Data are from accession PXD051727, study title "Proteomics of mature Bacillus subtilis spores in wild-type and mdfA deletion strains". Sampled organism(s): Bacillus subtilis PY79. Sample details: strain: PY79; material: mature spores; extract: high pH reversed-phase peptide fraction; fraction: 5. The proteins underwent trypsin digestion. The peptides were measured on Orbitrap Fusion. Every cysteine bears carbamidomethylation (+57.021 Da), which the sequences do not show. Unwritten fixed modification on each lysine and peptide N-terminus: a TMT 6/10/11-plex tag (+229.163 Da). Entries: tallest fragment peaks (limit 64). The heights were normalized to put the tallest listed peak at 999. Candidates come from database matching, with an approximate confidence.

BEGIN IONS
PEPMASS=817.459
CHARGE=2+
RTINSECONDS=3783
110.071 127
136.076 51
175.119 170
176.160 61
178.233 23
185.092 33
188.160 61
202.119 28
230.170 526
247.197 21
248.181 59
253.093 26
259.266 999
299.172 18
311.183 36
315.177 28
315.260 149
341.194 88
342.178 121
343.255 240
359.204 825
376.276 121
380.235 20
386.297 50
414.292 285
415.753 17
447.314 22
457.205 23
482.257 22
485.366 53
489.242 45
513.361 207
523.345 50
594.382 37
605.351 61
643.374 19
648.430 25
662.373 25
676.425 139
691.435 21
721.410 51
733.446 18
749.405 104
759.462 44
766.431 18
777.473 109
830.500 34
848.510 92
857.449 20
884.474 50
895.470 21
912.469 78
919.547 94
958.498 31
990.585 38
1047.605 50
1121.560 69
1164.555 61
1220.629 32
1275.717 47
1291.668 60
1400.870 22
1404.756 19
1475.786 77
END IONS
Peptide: LAVYTAAAGIDPSR
Probability: 0.99
PTMs: only the fixed ones
Elemental formula: C70[13C]4H121N18[15N]O22
Intensity explained: 60%
Bonds covered: 11 of 13
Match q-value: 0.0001
Precursor neutral mass: 1632.903 Da
Fragment matches: [(175.119, "y1"), (359.204, "y3"), (857.449, "y9"), (958.498, "y10"), (1121.560, "y11"), (1220.629, "y12"), (1291.668, "y13"), (343.255, "b1"), (414.292, "b2"), (513.361, "b3"), (676.425, "b4"), (777.473, "b5"), (848.510, "b6"), (919.547, "b7"), (990.585, "b8"), (1047.605, "b9"), (1275.717, "b11"), (341.194, "y3-H2O"), (342.178, "y3-NH3"), (457.205, "y4-NH3"), (759.462, "b5-H2O"), (830.500, "b6-H2O"), (315.260, "a1"), (386.297, "a2"), (485.366, "a3"), (648.430, "a4"), (185.092, "int. PS"), (136.076, "imm Y"), (230.170, "cleaved tag")]